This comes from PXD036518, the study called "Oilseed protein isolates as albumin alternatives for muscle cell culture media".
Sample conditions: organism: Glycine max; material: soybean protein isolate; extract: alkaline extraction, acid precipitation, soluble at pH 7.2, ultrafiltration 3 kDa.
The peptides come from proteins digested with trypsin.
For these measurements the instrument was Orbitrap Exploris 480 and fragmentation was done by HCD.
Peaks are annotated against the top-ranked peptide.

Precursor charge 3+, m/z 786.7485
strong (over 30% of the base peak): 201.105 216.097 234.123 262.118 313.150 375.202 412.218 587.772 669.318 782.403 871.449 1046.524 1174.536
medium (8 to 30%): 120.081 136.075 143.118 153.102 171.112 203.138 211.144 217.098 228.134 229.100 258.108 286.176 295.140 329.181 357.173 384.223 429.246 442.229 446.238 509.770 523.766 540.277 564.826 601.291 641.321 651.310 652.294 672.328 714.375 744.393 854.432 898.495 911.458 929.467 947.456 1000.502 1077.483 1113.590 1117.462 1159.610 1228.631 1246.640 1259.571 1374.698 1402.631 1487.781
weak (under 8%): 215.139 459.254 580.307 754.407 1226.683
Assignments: 234.123 [a2]; 1046.524 [b10]; 375.202 [b3]; 262.118 [b2]; 669.318 [PSQVQE internal]; 313.150 [PSQ internal]; 412.218 [PSQV internal]; 871.449 [y8]; 216.097 [AGS internal]; 540.277 [PSQVQ internal]; 295.140 [PSQ-H2O internal]; 120.081 [immonium F]; 203.138 [y2]; 1487.781 [b14]; 947.456 [b9]; 523.766 [b10²⁺]; 1159.610 [b11]; 1113.590 [y21-H2O²⁺]; 1374.698 [b13]; 329.181 [ISQ internal]; 446.238 [b4]; 744.393 [b14²⁺]; 1246.640 [b12]; 442.229 [y4-H2O]; 1228.631 [b12-H2O]; 580.307 [b11²⁺]
Call: NFLAGSKDNVISQIPSQVQELA
Reliability: 90%
Also possible: nothing close
Formula: C103H168N28O35
Theoretical neutral mass: 2357.2227 Da
Precursor mass error: +0.4 ppm
Intensity explained: 55%
Backbone bonds with an ion: 10 of 21
Observed mass: 2357.224 Da
Termini: one end was not made by the enzyme